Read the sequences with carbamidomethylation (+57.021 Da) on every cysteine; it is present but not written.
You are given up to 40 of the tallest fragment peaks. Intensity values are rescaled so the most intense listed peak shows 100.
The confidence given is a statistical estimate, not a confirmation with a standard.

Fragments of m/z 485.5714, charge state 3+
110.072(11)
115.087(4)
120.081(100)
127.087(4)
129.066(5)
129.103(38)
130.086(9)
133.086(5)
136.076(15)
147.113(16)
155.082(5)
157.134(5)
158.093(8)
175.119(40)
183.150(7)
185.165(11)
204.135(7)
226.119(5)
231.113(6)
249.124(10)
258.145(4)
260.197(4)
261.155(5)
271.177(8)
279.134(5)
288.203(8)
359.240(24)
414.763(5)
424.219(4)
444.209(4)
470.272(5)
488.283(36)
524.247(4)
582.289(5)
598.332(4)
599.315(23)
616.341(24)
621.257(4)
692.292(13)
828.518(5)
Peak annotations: 175.119 is y1 | 288.203 is y2 | 359.240 is y3 | 488.283 is y4 | 616.341 is y5 | 621.257 is b5 | 692.292 is b6 | 158.093 is y1-17 | 271.177 is y2-17 | 470.272 is y4-18 | 598.332 is y5-18 | 599.315 is y5-17 | 258.145 is internal KE | 444.209 is internal KEDA | 120.081 is Imm-F
Top candidate: M(ox)TKEDAFQEAIR
ID confidence: near certain
Next best: none close
PTMs: oxidation on M1
Share of listed intensity explained: 60%
Bond coverage: 7 of 11
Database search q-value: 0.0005
Source protein: Pulmonary surfactant-associated protein B (Sftpb, P50405)
Taxon: Mus musculus
Order not fixed by the main ion series: M1-D5

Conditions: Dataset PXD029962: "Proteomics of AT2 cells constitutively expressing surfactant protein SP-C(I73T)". Derived from Mus musculus. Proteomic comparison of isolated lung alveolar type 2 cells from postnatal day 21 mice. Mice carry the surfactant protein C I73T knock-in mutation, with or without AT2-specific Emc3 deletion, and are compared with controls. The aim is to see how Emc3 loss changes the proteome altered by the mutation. Sample details: strain: C57BL/6J; material: isolated lung alveolar type 2 cells; genotype: Sftpc I73T knock-in (I73T/CreERT). The protease here was trypsin. MS instrument: Q Exactive HF | fragmentation: HCD.